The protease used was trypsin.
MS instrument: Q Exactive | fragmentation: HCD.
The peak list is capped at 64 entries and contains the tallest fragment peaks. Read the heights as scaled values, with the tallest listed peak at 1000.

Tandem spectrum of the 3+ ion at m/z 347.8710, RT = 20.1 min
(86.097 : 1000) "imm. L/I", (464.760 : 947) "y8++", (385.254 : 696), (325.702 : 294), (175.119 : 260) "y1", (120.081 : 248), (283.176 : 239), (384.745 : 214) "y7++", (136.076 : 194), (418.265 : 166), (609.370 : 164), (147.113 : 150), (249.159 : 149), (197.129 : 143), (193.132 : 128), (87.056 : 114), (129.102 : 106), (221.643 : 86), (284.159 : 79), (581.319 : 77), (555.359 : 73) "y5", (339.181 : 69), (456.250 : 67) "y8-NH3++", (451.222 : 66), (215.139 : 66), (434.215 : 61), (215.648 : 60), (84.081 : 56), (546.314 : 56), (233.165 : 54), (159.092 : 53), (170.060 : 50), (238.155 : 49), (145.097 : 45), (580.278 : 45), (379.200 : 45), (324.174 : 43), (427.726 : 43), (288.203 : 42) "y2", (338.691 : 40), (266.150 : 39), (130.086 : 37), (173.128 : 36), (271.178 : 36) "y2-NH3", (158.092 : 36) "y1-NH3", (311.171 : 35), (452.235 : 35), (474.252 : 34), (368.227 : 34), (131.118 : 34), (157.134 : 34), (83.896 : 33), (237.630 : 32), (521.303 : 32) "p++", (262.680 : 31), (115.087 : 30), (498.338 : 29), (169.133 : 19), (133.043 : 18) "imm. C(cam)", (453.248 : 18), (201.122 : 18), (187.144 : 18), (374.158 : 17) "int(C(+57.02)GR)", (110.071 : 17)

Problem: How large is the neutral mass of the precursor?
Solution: 1040.591 Da, calculated as (m/z − 1.00728) × 3.

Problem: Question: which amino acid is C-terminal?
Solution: R, arginine.

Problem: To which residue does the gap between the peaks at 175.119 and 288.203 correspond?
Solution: A residue mass of 113.084, that of leucine or isoleucine (L/I), matches the observed gap of 113.084.

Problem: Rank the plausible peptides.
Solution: IC(+57.02)GRPLGLR [0.98]

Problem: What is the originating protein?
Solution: Strictosidine synthase conserved region domain-containing protein (PSYICH_LOCUS11366, A0A9P0D256), residues 114 to 122.

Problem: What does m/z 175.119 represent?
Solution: m/z 175.119 is y1: the last residue (R), charge 1+.